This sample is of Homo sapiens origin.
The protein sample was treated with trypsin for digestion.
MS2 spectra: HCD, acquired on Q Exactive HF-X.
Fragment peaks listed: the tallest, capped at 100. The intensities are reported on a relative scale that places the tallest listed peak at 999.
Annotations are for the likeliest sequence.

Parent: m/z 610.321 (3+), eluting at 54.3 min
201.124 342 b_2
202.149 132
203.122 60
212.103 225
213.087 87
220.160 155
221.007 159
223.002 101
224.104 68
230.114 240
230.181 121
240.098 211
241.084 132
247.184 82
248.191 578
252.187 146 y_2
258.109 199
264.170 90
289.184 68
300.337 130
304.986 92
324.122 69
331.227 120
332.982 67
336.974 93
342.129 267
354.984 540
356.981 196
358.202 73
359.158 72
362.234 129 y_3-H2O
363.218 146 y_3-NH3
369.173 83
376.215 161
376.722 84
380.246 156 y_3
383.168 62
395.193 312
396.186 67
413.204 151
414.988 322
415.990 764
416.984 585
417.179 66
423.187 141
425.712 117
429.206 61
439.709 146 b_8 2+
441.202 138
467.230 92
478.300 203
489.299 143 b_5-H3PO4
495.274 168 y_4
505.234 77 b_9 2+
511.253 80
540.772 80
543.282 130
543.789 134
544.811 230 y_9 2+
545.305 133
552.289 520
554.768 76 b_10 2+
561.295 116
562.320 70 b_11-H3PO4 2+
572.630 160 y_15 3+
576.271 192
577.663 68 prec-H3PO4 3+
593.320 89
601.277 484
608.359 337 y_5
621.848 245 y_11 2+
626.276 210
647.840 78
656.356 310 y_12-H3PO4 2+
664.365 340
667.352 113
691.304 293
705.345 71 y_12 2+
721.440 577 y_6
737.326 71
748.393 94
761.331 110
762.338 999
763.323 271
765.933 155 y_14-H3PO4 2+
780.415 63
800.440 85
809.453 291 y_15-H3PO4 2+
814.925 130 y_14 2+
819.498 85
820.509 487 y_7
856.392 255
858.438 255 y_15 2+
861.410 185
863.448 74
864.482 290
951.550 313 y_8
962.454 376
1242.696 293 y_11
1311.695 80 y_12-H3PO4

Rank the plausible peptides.
ISSK[Label:2H(4)]S[Phospho]PGHMVILDQTK[Label:2H(4)]
Posterior probability: 99%
Also possible: -